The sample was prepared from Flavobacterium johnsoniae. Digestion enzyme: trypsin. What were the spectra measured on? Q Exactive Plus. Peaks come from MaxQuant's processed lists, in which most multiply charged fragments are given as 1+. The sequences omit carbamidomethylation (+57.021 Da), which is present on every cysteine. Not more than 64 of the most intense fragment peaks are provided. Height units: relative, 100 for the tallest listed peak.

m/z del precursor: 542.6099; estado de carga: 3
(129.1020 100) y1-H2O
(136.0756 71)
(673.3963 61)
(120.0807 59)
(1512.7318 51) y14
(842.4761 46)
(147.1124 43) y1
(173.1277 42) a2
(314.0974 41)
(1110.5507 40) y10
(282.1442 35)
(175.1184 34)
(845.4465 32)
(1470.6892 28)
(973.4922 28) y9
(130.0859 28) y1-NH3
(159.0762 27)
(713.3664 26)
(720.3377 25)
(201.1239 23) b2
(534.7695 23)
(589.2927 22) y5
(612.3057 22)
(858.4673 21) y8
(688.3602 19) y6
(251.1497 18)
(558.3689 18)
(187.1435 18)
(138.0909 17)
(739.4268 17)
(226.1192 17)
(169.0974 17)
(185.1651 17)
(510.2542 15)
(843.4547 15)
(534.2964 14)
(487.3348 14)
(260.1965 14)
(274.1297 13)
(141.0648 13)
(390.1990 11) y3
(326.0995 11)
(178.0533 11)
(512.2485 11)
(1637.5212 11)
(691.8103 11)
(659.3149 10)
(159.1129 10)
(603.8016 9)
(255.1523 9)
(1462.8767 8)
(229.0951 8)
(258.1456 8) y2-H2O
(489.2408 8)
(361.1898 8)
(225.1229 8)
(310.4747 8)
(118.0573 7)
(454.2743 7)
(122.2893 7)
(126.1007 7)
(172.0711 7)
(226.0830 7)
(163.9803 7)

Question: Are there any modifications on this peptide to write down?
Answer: Yes, report deamidation on N7.

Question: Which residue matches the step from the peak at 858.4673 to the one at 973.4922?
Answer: Observed 115.0249, residue mass 115.0269, matched to asparagine (N) with deamidation.

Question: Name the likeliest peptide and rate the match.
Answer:
* LSSDLHN(+0.98)AVVAQNEK, very high

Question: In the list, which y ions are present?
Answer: y1, y3, y5, y6, y8, y9, y10 and y14.